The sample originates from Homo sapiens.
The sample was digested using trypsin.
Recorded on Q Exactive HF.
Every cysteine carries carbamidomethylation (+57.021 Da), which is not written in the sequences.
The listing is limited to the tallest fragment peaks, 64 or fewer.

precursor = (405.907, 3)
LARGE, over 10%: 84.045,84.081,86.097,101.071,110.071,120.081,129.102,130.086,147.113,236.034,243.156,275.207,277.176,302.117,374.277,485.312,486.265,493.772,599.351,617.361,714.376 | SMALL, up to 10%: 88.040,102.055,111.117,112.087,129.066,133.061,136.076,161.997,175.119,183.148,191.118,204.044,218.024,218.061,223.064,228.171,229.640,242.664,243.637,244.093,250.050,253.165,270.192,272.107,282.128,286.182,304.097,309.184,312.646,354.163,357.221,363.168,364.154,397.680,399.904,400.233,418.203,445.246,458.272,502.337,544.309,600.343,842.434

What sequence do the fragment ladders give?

The precursor has m/z 405.907 and charge 3+, which gives a neutral mass of 1214.699 Da.

y-ion ladder, read starting at the C-terminus, from H2O plus a proton (19.018):
y1 147.113: +128.095 = K
y2 275.207: +128.094 = K
y3 374.277: +99.070 = V
y5 617.361: +243.084 = a gap, perhaps D + Q, or E + N, or G + W
Intact peptide (MH+) less the final y ion: 598.35 = an unresolved gap

b series, N-terminal end first, starting from the mass of a proton (1.007):
b2 270.192: +269.185 = a gap, perhaps L/I + R
b3 357.221: +87.029 = S
b4 486.265: +129.044 = E
b5 599.351: +113.086 = L/I
b7 842.434: +243.083 = a gap, perhaps D + Q, or E + N, or G + W
From: last b ion; to: whole peptide (MH+ - H2O); difference: 355.26 = an unresolved gap

From these steps alone: [gap 269.185]SEL[gap 243.083]VKK. Any L could be I.

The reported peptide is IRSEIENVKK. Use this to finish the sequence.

269.185 = IR (calculated 269.185)
243.083 = EN (calculated 243.086)
Calculated mass 1214.698 Da; observed 1214.699 Da.

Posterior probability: 0.99
Labelled peaks: imm(E-H2O) at 84.045, imm(K-NH3) at 84.081, imm(L/I) at 86.097, imm(E) at 102.055, imm(R-NH3) at 112.087, y1-H2O at 129.102, y1-NH3 at 130.086, y1 at 147.113, b4++ at 243.637, b2-NH3 at 253.165, b2 at 270.192, y2 at 275.207, y5++ at 309.184, b3 at 357.221, y3 at 374.277, precursor-H2O+++ at 399.904, precursor-NH3+++ at 400.233, a4 at 458.272, b4 at 486.265, b5 at 599.351, y5 at 617.361, b7 at 842.434